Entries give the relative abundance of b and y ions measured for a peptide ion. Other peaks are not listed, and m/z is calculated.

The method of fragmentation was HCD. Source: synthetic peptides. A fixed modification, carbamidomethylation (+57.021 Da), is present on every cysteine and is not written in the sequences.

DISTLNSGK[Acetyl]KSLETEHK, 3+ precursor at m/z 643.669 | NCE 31
147.113 5 = y1
229.118 22 = b2
284.172 9 = y2
316.150 4 = b3
486.261 1 = y8^2
514.262 8 = y4
587.309 1 = b11^2
599.825 2 = y10^2
643.851 26 = b12^2
700.362 19 = y12^2
756.389 2 = y6
756.904 16 = y13^2
807.428 16 = y14^2
843.421 11 = y7
850.944 100 = y15^2
971.516 6 = y8
1141.621 1 = y9
1173.611 3 = b11
1198.643 3 = y10
1285.675 3 = y11
1399.718 1 = y12

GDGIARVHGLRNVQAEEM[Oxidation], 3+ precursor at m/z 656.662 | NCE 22
166.053 100 = y1
295.096 17 = y2
343.161 1 = b4
403.717 3 = b8^2
424.138 3 = y3
488.770 1 = b10^2
495.176 7 = y4
623.842 2 = b12^2
673.376 7 = b13^2
737.405 19 = b14^2
772.924 15 = b15^2
813.412 4 = y14^2
837.445 45 = b16^2
898.465 2 = y16^2
901.966 36 = b17^2

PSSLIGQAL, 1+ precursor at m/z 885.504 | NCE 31
185.092 19 = b2
272.124 30 = b3
385.208 100 = b4
498.292 62 = b5
683.372 21 = b7
754.409 17 = b8

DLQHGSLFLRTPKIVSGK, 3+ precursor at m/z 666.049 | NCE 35
147.113 66 = y1
204.134 51 = y2
229.118 41 = b2
291.166 100 = y3
357.177 11 = b3
390.235 36 = y4
493.311 1 = y9^2
494.236 14 = b4
503.319 8 = y5
549.853 3 = y10^2
551.257 7 = b5
623.388 8 = y11^2
634.841 4 = b11^2
638.289 7 = b6
679.930 4 = y12^2
683.367 3 = b12^2
723.446 12 = y13^2
728.466 8 = y7
747.415 30 = b13^2
751.373 5 = b7
751.956 81 = y14^2
803.957 7 = b14^2
820.486 77 = y15^2
829.514 5 = y8
853.491 8 = b15^2
884.515 11 = y16^2
898.442 4 = b8